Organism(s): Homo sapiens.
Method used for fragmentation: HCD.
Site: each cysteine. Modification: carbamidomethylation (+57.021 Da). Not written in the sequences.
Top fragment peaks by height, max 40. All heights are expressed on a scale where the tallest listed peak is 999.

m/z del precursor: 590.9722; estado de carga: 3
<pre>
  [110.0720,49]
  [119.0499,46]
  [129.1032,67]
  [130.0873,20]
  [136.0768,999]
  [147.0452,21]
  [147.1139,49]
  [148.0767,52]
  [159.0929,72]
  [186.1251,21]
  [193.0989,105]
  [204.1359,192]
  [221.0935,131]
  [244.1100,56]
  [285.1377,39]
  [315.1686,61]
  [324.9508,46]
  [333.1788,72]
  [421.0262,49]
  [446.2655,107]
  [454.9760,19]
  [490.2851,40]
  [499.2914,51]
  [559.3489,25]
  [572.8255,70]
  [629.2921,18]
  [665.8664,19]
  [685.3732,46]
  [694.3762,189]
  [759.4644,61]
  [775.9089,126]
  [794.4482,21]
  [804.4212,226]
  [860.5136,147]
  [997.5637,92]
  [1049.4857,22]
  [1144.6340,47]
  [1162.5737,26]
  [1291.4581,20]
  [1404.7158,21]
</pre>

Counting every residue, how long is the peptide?
15 amino acid residues.

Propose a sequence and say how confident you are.
1. YGYGWFHTSLILEGK: 99%

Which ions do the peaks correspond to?
110.0720 imm(H)
129.1032 y1-H2O+
130.0873 y1-NH3+
136.0768 imm(Y)
147.1139 y1+
159.0929 imm(W)
186.1251 y2-H2O+
193.0989 a2+
204.1359 y2+
221.0935 b2+
244.1100 int. GW
285.1377 int. FH
315.1686 y3-H2O+
333.1788 y3+
446.2655 y4+
490.2851 y9-H2O++
499.2914 y9++
559.3489 y5+
572.8255 y10++
665.8664 y11++
685.3732 y12-H2O++
694.3762 y12++
759.4644 y7+
775.9089 y13++
804.4212 y14++
860.5136 y8+
1144.6340 y10+

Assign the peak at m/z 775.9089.
Ion y13++ is the peak at m/z 775.9089: the last 13 residues (YGWFHTSLILEGK), charge 2+.

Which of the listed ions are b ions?
b2.